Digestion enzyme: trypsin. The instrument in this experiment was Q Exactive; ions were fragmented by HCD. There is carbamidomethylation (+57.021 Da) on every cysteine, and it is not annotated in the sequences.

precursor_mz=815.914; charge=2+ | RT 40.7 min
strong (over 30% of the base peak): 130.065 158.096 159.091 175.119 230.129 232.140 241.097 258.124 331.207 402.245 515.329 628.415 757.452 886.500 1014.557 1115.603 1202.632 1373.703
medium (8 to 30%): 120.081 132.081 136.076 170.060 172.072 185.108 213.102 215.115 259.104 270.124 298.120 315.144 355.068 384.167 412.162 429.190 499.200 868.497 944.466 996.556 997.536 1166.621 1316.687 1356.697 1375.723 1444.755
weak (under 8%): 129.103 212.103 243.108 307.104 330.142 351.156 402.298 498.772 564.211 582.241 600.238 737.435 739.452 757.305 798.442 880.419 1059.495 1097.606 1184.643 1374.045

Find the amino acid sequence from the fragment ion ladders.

At charge 2+, a precursor m/z of 815.914 gives a neutral mass of 1629.813 Da.

The y ions, taken from the C-terminus, build up from water plus a proton (19.018):
y1 175.119: +156.101 = R
y2 232.140: +57.021 = G
y3 331.207: +99.067 = V
y4 402.245: +71.038 = A
y5 515.329: +113.084 = L/I
y6 628.415: +113.086 = L/I
y7 757.452: +129.037 = E
y8 886.500: +129.048 = E
y9 1014.557: +128.057 = Q
y10 1115.603: +101.046 = T
y11 1202.632: +87.029 = S
y12 1316.687: +114.055 = N
y13 1373.703: +57.016 = G
y14 1444.755: +71.052 = A
MH+ - last y ion: 186.07 = W

b series from the N-terminal end, starting value H+ (1.007):
b2 258.124: +257.117 = tentatively A + W, or E + Q, order unknown
b3 315.144: +57.020 = G
b4 429.190: +114.046 = N

The peptide in the match is WAGNSTQEELLAVGR, at 1629.811 Da by calculation. The ladders do not distinguish L from I.

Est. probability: 0.99
Fragment matches:
| m/z | ion |
|---|---|
| 159.091 | imm(W) |
| 172.072 | GN internal |
| 175.119 | y1 |
| 215.115 | y2-NH3 |
| 230.129 | a2 |
| 232.140 | y2 |
| 243.108 | AGN internal |
| 258.124 | b2 |
| 259.104 | GNS internal |
| 315.144 | b3 |
| 330.142 | AGNS internal |
| 331.207 | y3 |
| 402.245 | y4 |
| 412.162 | b4-NH3 |
| 429.190 | b4 |
| 498.772 | y9-H2O++ |
| 499.200 | b5-NH3 |
| 515.329 | y5 |
| 600.238 | b6-NH3 |
| 628.415 | y6 |
| 739.452 | y7-H2O |
| 757.452 | y7 |
| 868.497 | y8-H2O |
| 886.500 | y8 |
| 996.556 | y9-H2O |
| 997.536 | y9-NH3 |
| 1014.557 | y9 |
| 1097.606 | y10-H2O |
| 1115.603 | y10 |
| 1184.643 | y11-H2O |
| 1202.632 | y11 |
| 1316.687 | y12 |
| 1356.697 | y13-NH3 |
| 1373.703 | y13 |
| 1444.755 | y14 |